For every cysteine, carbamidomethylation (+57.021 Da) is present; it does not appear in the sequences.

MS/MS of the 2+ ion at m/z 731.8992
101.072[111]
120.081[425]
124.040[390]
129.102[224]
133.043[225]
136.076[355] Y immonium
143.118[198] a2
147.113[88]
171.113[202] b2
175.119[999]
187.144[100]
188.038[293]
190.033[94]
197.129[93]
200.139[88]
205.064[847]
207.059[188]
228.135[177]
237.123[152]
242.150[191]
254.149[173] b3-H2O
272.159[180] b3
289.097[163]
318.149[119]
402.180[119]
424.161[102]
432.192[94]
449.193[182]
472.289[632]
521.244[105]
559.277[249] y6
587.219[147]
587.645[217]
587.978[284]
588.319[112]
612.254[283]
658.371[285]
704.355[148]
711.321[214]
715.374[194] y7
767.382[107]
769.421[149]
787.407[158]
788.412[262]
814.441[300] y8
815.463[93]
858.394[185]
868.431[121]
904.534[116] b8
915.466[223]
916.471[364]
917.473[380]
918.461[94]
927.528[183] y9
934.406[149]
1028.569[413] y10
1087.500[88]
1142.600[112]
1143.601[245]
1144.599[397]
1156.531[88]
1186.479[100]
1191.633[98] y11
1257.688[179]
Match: GLTYTIVRPGGLTD, 0.99
Modifications: none
Molecular formula: C65H107N17O21
Theoretical neutral mass: 1461.7827 Da
Precursor error: +0.8 ppm
Matched intensity: 19%
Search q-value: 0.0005
Protein: NAD(P)-binding domain-containing protein (Esi_0444_0006, D7G1A3)
Location: 213-226
Organism: Ectocarpus siliculosus
Measured neutral mass: 1461.784 Da
Peptide ends: one end was not made by the enzyme
Order not shown by the fragments: G1-L2, P9-D14

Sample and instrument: The sample material stems from Ectocarpus siliculosus. Sample conditions: strain: Ec32; material: histones from isolated nuclei; extract: acid-extracted histones, SDS-PAGE gel band, protease digest. The peptides come from proteins digested with trypsin. These are HCD spectra acquired on Q Exactive HF-X.